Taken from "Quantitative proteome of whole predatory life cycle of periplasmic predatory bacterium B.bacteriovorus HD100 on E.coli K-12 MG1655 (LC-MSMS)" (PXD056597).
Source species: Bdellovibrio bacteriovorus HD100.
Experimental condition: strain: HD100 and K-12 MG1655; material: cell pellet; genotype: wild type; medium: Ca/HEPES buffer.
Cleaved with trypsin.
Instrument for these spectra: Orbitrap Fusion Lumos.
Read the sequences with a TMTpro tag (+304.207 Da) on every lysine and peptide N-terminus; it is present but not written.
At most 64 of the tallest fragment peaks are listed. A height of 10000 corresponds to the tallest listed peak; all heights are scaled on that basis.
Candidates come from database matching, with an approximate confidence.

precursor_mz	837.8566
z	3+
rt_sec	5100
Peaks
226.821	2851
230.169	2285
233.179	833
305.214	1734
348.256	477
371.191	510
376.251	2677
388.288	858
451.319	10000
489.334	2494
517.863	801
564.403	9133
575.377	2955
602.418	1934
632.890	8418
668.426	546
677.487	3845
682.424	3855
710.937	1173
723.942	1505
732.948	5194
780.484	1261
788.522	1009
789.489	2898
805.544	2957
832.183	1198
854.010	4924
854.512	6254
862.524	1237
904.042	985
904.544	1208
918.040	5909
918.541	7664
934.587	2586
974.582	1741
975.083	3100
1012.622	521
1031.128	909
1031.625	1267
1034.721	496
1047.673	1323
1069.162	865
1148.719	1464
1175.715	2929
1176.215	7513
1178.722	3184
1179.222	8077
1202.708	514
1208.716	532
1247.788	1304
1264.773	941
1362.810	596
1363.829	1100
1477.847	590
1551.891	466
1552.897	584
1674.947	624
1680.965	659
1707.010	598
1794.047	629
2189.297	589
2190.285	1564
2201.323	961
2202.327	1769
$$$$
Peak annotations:
451.319: y1
564.403: y2
677.487: y3
805.544: y4
934.587: y5
1047.673: y6
1148.719: y7
1247.788: y8
1362.810: y9
1477.847: y10
376.251: b1
489.334: b2
602.418: b3
1034.721: b4
517.863: b4++
575.377: b5++
1264.773: b6
632.890: b6++
682.424: b7++
732.948: b8++
789.489: b9++
1707.010: b10
854.010: b10++
918.040: b11++
974.582: b12++
1031.128: b13++
788.522: y4-NH3
723.942: b8-H2O++
780.484: b9-H2O++
348.256: a1
832.183: prec-NH3+++
371.191: LEQ internal
305.214: cleaved tag
854.512: b10++ isotope
918.541: b11++ isotope
975.083: b12++ isotope
1031.625: b13++ isotope
Rank 1: ALLKDDVTLEQIIK (99%)
Calculated monoisotopic mass: 2510.5505 Da; Share of listed intensity explained: 70%; Species: Bdellovibrio bacteriovorus; Precursor neutral mass: 2510.548 Da; Stretches of unproven order: none